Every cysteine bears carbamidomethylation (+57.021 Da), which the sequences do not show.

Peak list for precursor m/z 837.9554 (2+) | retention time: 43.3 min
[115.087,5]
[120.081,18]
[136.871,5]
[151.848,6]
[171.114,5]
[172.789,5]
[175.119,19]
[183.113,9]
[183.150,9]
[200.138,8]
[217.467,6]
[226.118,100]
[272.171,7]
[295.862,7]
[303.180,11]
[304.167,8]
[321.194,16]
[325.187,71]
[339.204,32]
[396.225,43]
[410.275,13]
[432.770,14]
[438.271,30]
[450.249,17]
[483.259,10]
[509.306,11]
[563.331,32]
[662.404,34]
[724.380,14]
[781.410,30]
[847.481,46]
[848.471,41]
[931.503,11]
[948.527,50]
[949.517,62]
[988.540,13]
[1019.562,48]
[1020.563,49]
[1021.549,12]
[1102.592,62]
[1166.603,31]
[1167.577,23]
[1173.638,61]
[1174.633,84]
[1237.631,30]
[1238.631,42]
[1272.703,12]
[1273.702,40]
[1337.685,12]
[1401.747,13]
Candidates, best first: {"LPQVAM[Oxidation]ATGQVLFQR": "99%"}
Modifications: oxidation on M6; Chemical formula: C74H123N21O21S; Monoisotopic mass: 1673.8923 Da; Precursor mass error: +2.3 ppm; Share of listed intensity explained: 69%; Bonds covered: 12 of 14; Species: Homo sapiens; Neutral mass: 1673.896 Da; Residues whose order the peaks leave open: P2-Q3, G9-Q10
What each peak is: 1174.633 -> y11-CH4SO+ M+1, 325.187 -> int PQV, 949.517 -> b10-CH4SO+, 1173.638 -> y11-CH4SO+, 948.527 -> y8+, 1020.563 -> y9+ M+1, 1019.562 -> y9+, 847.481 -> y7+, 396.225 -> int PQVA, 1238.631 -> y11+ M+1, 662.404 -> y5+, 339.204 -> b3+, 563.331 -> y4+, 1166.603 -> y10+, 781.410 -> y14++, 1237.631 -> y11+, 438.271 -> b4+, 175.119 -> y1+, 120.081 -> Imm-F, 450.249 -> y3+, 321.194 -> b3-H2O+, 724.380 -> y13-NH3++, 410.275 -> a4+, 1272.703 -> y12-CH4SO+, 931.503 -> y8-NH3+, 303.180 -> y2+, 509.306 -> b5+, 183.150 -> a2+

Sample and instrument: The sample was taken from Homo sapiens. The peptides result from digestion with trypsin. Fragmentation method: HCD.